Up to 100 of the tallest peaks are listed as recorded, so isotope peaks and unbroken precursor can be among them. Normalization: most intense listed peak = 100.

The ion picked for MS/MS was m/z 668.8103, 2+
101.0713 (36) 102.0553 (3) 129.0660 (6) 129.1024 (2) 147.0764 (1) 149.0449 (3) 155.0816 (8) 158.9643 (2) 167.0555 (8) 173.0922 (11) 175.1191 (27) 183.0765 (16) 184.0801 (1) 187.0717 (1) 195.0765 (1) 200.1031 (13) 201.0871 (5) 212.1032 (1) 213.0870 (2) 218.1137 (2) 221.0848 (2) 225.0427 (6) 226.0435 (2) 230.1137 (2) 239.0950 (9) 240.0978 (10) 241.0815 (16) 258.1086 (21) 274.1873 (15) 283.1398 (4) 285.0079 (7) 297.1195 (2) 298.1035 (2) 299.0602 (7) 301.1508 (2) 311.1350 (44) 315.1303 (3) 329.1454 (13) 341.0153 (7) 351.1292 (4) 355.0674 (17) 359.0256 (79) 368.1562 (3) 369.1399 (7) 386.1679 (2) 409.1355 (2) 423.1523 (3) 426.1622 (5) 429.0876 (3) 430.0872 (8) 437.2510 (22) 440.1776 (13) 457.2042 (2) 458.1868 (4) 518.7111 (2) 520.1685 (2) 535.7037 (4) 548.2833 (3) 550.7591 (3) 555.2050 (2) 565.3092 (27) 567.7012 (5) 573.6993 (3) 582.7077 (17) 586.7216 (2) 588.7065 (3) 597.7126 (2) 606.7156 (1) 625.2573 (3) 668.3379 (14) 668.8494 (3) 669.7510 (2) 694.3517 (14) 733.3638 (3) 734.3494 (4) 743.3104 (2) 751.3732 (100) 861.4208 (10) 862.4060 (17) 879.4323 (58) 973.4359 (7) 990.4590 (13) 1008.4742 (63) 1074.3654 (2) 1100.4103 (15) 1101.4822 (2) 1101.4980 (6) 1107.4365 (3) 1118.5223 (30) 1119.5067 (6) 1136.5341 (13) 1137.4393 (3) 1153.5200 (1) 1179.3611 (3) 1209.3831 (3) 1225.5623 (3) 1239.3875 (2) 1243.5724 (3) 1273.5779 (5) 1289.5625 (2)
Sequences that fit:
1. EAQEQGEQYVR (high, 99%)
Mods: none
Explained intensity: 65%
Bond coverage: 9 of 10
Species: Candidatus Nitrosocaldus
Measured neutral mass: 1335.606 Da
Residues the ladder does not order: E1-A2
Peak assignments: y(1) (175.1191); y(2) (274.1873); y(3) (437.2510); y(4) (565.3092); y(5) (694.3517); y(6) (751.3732); y(7) (879.4323); y(8) (1008.4742); y(9) (1136.5341); b(2) (201.0871); b(3) (329.1454); b(4) (458.1868); y(4)-NH3 (548.2833); y(6)-H2O (733.3638); y(6)-NH3 (734.3494); y(7)-H2O (861.4208); y(7)-NH3 (862.4060); y(8)-H2O (990.4590); y(9)-H2O (1118.5223); y(9)-NH3 (1119.5067); b(2)-H2O (183.0765); b(3)-H2O (311.1350); b(4)-H2O (440.1776); b(6)-H2O (625.2573); a(1) (102.0553); a(2) (173.0922); a(3) (301.1508); GE internal (187.0717); AQ internal (200.1031); QE-CO internal (230.1137); QE-H2O internal (240.0978); QE internal (258.1086); EQG-H2O internal (297.1195); EQG internal (315.1303); QEQ-H2O internal (368.1562); QEQ internal (386.1679); AQEQ internal (457.2042); Q immonium (101.0713); b(2)-H2O 13C (184.0801)

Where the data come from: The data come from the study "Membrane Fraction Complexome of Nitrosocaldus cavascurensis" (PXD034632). Sample from Candidatus Nitrosocaldus cavascurensis. Recorded for this sample: material: cell membrane fraction; medium: freshwater medium with 1 mM ammonium chloride and 1 mM pyruvate; setting: bioreactor batch culture at 68 °C, pH 7.0; extract: n-dodecyl-beta-D-maltoside solubilized membrane proteins, blue-native PAGE gel bands. Cleavage enzyme: trypsin. Measured on Q Exactive HF. These are deconvoluted peaks, so an ion of higher charge, the precursor included, can appear at its 1+ m/z.